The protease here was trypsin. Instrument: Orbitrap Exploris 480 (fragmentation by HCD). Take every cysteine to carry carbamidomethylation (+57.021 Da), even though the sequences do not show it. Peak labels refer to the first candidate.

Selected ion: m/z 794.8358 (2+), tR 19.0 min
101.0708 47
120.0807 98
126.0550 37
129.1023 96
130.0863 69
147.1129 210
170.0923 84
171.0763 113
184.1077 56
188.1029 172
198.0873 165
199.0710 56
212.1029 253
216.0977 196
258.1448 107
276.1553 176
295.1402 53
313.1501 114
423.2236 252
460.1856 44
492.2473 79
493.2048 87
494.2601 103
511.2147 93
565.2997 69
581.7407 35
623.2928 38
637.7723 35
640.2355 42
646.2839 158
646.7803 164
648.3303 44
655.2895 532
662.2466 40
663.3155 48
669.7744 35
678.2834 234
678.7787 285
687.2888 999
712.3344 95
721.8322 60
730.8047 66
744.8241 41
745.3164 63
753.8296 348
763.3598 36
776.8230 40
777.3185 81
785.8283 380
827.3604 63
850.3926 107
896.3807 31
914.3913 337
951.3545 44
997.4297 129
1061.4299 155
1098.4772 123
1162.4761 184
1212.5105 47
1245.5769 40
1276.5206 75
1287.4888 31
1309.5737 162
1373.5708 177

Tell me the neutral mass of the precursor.
The calculation (m/z − 1.00728) × 2 returns 1587.657 Da.

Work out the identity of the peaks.
a(1)+	101.0708
F immonium	120.0807
y(1)-H2O+	129.1023
y(1)-NH3+	130.0863
y(1)+	147.1129
PN-CO internal	184.1077
a(2)+	188.1029
b(2)-H2O+	198.0873
b(2)-NH3+	199.0710
PN internal	212.1029
b(2)+	216.0977
y(2)-H2O+	258.1448
y(2)+	276.1553
b(3)-H2O+	295.1402
b(3)+	313.1501
y(3)+	423.2236
PNTM[Oxidation] internal	460.1856
y(4)+	494.2601
b(5)-NH3+	511.2147
y(5)+	565.2997
y(10)++	581.7407
y(6)-CH4SO+	648.3303
y(12)-CH4SO++	655.2895
PNTM[Oxidation]SD internal	662.2466
y(12)-H2O++	678.2834
y(12)-NH3++	678.7787
y(12)++	687.2888
y(6)+	712.3344
y(13)++	730.8047
y(7)-CH4SO+	763.3598
prec-H2O++	785.8283
y(7)+	827.3604
y(8)-CH4SO+	850.3926
y(8)-H2O+	896.3807
y(8)+	914.3913
y(9)-CH4SO+	997.4297
y(9)+	1061.4299
y(10)-CH4SO+	1098.4772
y(10)+	1162.4761
y(11)+	1276.5206
y(12)-CH4SO+	1309.5737
y(12)+	1373.5708

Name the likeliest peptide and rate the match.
{"QSPNTM[Oxidation]SDM[Oxidation]AAFEK": "high, 99%"}